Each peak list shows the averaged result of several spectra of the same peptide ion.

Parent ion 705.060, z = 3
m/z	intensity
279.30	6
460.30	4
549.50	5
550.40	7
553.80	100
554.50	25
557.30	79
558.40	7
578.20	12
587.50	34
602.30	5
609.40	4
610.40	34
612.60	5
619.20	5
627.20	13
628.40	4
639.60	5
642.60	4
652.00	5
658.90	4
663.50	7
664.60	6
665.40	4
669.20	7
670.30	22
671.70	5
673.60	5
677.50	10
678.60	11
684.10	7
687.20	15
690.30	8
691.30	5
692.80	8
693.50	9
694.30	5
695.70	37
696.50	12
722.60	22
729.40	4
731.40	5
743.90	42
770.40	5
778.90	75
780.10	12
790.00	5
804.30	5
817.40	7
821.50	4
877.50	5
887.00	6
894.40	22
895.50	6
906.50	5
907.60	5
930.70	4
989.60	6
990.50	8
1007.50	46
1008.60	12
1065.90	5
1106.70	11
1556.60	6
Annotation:
y10^2+: 553.80
y5: 557.30
b15^2+: 778.90
b10: 1007.50
y14^2+: 743.90
y13^2+: 695.70
y11^2+: 610.40
b14^2+: 722.60
b9: 894.40
y6: 670.30
b6: 627.20
b10 13C: 1008.60
y10: 1106.70
b10-17: 990.50
y5 13C: 558.40
y5^2+: 279.30
y4: 460.30
Candidate sequences:
- LNGNEVPAVLPPELIPPSTR, 90%
PTMs: none | Taxon: Schizosaccharomyces pombe | Order taken from the database: L1-V6, A8-V9, P11-L14, P17-R20

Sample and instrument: Sample organism: Schizosaccharomyces pombe. The method of fragmentation was CID. The fragment scans are low resolution (about ±0.5 m/z).